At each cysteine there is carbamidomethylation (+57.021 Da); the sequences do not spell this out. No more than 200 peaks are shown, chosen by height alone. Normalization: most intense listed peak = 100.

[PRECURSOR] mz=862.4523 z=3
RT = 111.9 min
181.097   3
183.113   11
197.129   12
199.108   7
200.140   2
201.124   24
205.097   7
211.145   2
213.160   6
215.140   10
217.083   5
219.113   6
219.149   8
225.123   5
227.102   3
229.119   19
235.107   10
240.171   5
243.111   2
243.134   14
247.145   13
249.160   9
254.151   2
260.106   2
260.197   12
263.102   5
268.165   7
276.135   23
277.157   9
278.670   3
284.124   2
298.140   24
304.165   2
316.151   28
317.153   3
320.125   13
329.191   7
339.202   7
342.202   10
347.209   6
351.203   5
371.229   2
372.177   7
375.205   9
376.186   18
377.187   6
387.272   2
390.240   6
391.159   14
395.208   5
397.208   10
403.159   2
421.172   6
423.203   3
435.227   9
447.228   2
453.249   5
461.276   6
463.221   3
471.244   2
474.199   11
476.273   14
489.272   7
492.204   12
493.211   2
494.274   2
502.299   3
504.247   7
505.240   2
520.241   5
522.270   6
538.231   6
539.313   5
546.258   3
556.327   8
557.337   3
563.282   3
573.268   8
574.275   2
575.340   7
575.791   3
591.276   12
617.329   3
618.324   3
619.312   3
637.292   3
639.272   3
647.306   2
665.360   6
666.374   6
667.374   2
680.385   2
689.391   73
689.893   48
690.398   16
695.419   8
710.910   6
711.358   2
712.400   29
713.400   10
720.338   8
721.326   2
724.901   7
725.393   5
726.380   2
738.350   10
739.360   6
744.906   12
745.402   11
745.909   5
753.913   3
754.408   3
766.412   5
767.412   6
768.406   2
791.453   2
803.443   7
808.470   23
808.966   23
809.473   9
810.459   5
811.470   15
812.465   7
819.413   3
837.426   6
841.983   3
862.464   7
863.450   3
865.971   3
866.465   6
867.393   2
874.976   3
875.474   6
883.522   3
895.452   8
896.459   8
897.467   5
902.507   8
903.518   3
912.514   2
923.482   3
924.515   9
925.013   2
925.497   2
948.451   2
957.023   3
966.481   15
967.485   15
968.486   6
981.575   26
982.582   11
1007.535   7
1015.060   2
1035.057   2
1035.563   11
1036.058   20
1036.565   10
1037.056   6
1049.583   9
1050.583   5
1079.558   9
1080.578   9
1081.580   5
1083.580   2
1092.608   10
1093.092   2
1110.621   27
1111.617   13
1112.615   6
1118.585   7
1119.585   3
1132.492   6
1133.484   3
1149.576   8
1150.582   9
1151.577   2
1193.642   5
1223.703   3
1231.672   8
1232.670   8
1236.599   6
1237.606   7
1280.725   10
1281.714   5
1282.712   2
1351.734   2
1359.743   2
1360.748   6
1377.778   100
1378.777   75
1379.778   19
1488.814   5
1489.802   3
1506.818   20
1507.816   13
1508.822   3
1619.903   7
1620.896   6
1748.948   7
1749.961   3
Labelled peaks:
mz,ion
260.20,y2 +LK
476.27,y4 +SE
575.34,y5 +V
712.40,y6 +H
811.47,y7 +V
981.58,y9 +GL
1110.62,y10 +E
1223.70,y11 +I
1280.73,y12 +G
1377.78,y13 +P
689.39,y13²⁺
1506.82,y14 +E
753.91,y14²⁺
1619.90,y15 +I
810.46,y15²⁺
1748.95,y16 +E
874.98,y16²⁺
924.52,y17²⁺ +V
201.12,b2 +VT
316.15,b3 +D
463.22,b4 +F
520.24,b5 +G
591.28,b6 +A
738.35,b7 +F
371.23,y3-H2O
1092.61,y10-H2O
1360.75,y13-NH3
680.39,y13-H2O²⁺
1488.81,y14-H2O
744.91,y14-H2O²⁺
865.97,y16-H2O²⁺
866.47,y16-NH3²⁺
183.11,b2-H2O
298.14,b3-H2O
573.27,b6-H2O
720.34,b7-H2O
819.41,b8-H2O
948.45,b9-H2O
435.23,a4
563.28,a6
199.11,internal-EP-CO
205.10,internal-FG
213.16,internal-LV
215.14,internal-EI-CO
217.08,internal-TD
219.11,internal-AF
219.15,internal-FV-CO
225.12,internal-EI-H2O
227.10,internal-EP
229.12,internal-VE
235.11,internal-DF-CO
243.13,internal-EI
247.15,internal-FV
263.10,internal-DF
268.17,internal-PGI
276.14,internal-FGA
284.12,internal-EPG
320.13,internal-DFG
342.20,internal-VEI
372.18,internal-EIE
375.21,internal-GAFV
376.19,internal-FVE
391.16,internal-DFGA
397.21,internal-IEPG
421.17,internal-TDFG
423.20,internal-FGAF
447.23,internal-AFVE
471.24,internal-VEIE
489.27,internal-FVEI
317.15,b3+i
377.19,internal-FVE+i
574.28,b6-H2O+i
689.89,y13²⁺+i
690.40,y13²⁺+2i
713.40,y6+i
739.36,b7+i
745.40,y14-H2O²⁺+i
745.91,y14-H2O²⁺+2i
754.41,y14²⁺+i
925.01,y17²⁺+i
982.58,y9+i
1111.62,y10+i
1112.62,y10+2i
1378.78,y13+i
1379.78,y13+2i
1507.82,y14+i
1508.82,y14+2i
1620.90,y15+i
1749.96,y16+i
Rank 1: VTDFGAFVEIEPGIEGLVHVSELK
ID confidence: very high, 99%
Also possible: none found
Modifications: none
Molecular formula: C119H185N27O37
Precursor error: -2.9 ppm
Intensity explained: 63%
Bonds covered: 19 of 23
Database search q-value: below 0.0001
Protein: Small ribosomal subunit protein bS1 (rpsA, Q1D5U8)
Protein positions: 477-500
Taxon: Myxococcus xanthus
Neutral mass: 2584.335 Da

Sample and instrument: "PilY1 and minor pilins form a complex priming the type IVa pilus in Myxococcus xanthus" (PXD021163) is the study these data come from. The sample was taken from Myxococcus xanthus DK 1622. Sample conditions: strain: DK1622 derivative. Enzyme used for proteolysis: trypsin. Data acquired on Q Exactive.